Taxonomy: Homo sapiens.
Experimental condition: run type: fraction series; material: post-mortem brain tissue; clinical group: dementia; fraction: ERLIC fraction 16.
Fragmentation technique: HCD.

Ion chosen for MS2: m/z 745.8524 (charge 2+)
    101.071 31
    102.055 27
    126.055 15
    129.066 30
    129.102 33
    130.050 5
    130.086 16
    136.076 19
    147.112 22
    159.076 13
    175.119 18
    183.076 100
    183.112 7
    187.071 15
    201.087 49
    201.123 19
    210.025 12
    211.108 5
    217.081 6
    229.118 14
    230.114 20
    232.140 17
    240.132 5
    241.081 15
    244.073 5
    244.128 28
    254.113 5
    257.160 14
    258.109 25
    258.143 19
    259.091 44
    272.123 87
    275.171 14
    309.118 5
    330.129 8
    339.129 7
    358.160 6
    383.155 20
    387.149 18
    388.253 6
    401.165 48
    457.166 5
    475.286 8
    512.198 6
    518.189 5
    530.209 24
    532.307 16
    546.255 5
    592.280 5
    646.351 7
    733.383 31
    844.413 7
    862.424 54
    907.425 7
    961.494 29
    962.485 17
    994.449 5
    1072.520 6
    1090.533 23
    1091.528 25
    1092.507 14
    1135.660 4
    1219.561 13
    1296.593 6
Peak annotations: {"y1 +K": 147.112, "y2 +Q": 275.171, "y3 +L": 388.253, "y4 +S": 475.286, "y5 +G": 532.307, "y6 +N": 646.351, "y7 +S": 733.383, "y8 +E": 862.424, "y9 +V": 961.494, "y10 +E": 1090.533, "b2 +(ac)-TG": 201.087, "b3 +A": 272.123, "b4 +E": 401.165, "b5 +E": 530.209, "y1-18": 129.102, "y1-17": 130.086, "y2-18": 257.160, "y2-17": 258.143, "y8-18": 844.413, "y10-18": 1072.520, "b2-18": 183.076, "b3-18": 254.113, "b4-18": 383.155, "b5-18": 512.198, "a3": 244.128, "int(GA)": 129.066, "int(SL-18)": 183.112, "int(SL)": 201.123, "int(EV-18)": 211.108, "int(ES)": 217.081, "int(EV)": 229.118, "int(EE-18)": 241.081, "int(GAE)": 258.109, "int(EE)": 259.091, "int(AEE)": 330.129, "int(EEV)": 358.160, "int(GAEE)": 387.149, "imm Q": 101.071, "imm E": 102.055, "y10+i": 1091.528}
What it could be:
1. (ac)-TGAEEVESNGSLQK (confidence 0.99)
Mods: acetylation on the N-terminus | Calculated monoisotopic mass: 1489.6896 Da | Intensity explained: 80% | Bonds covered: 12 of 13 | Measured neutral mass: 1489.690 Da